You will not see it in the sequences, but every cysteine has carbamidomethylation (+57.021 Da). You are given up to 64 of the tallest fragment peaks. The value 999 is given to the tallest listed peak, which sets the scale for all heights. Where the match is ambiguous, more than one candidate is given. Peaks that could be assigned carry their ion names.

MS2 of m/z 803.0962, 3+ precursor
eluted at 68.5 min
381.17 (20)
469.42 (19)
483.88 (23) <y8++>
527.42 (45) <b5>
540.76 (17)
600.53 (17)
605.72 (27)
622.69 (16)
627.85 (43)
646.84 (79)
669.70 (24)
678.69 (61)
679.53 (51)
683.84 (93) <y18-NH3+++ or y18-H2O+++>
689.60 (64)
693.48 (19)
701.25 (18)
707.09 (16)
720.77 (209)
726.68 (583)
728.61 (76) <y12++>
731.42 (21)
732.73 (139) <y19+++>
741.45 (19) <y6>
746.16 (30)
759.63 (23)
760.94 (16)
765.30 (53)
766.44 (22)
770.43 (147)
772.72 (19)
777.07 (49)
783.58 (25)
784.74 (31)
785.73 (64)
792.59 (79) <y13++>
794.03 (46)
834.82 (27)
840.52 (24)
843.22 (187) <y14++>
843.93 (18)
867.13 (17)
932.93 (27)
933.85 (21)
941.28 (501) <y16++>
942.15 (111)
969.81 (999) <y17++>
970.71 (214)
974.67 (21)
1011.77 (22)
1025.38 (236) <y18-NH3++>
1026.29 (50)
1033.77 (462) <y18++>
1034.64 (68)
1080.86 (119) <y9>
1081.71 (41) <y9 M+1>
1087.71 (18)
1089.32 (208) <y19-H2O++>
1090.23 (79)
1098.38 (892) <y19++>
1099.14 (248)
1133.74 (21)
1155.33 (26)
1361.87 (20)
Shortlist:
#1 VIEQGPVTQVFENPQHTVTKR (very high)
Formula: C106H171N31O33; Monoisotopic mass: 2406.2656 Da; Protein's organism: Staphylococcus aureus; Observed mass: 2406.267 Da; Order not shown by the fragments: V1-I2, P6-V7, V10-E12, P14-Q15, H16-R21

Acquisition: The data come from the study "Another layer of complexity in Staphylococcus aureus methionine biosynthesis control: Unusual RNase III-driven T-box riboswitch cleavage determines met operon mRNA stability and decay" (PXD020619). The sample was prepared from Staphylococcus aureus subsp. aureus str. Newman. Peptides were generated by digestion with trypsin. Fragmented using CID. Fragment m/z values are accurate only to about 0.5.